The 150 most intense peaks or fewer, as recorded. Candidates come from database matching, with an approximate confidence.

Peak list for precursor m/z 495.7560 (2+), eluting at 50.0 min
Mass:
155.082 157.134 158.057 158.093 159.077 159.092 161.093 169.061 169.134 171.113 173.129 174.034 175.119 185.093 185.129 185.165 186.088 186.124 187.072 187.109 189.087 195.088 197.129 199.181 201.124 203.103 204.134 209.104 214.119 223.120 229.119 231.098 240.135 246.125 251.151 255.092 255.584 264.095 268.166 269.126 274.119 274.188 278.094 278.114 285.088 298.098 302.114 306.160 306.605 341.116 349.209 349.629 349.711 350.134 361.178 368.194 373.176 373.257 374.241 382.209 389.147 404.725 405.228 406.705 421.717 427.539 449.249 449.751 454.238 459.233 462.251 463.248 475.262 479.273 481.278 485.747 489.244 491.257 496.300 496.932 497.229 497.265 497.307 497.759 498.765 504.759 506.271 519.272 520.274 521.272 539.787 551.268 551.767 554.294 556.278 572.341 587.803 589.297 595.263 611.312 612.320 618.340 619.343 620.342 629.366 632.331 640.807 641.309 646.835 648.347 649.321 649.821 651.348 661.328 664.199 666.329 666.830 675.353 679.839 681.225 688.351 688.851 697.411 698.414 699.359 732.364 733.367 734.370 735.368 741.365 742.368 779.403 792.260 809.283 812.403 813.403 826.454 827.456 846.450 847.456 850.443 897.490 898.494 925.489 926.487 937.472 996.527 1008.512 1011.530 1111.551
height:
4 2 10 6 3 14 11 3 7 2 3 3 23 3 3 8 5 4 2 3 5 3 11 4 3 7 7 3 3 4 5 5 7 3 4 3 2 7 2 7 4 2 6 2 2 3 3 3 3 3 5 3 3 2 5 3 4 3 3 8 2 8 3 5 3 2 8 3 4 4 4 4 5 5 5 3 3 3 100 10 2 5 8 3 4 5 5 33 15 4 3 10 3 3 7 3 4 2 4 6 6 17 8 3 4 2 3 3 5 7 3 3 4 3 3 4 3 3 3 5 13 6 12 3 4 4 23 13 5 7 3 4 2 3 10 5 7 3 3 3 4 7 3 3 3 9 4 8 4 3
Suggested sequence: GSLDVGGVMR - 0.99
Mods: none | Chemical formula: C40H71N13O14S | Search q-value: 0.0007 | Protein match: Uncharacterized protein (CHLRE_02g095111v5, A0A2K3E1T7) | Organism: Chlamydomonas reinhardtii | Neutral mass: 989.497 Da | Order taken from the database: G1-S2, G7-V8
What each peak is:
mz,ion
158.093,y1-NH3
175.119,y1
214.119,internal VGG
240.135,b3-H2O
306.160,y2
373.176,b4
462.251,y4
519.272,y5
520.274,y5 isotope
618.340,y6
619.343,y6 isotope
620.342,y6 2nd isotope
733.367,y7
734.370,y7 isotope
735.368,y7 2nd isotope
846.450,y8
847.456,y8 isotope

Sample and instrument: The material is from Chlamydomonas reinhardtii. Mildly lysed cells crosslinked with DMTMM, thylakoids purified and separated by BN-PAGE; LHL4 bands excised, re-crosslinked, in-gel digested; 180 min LC gradient, Orbitrap Exploris 480, stepped HCD, charge 3-8. The protein sample was treated with trypsin for digestion. Tandem mass spectra were obtained on Orbitrap Exploris 480.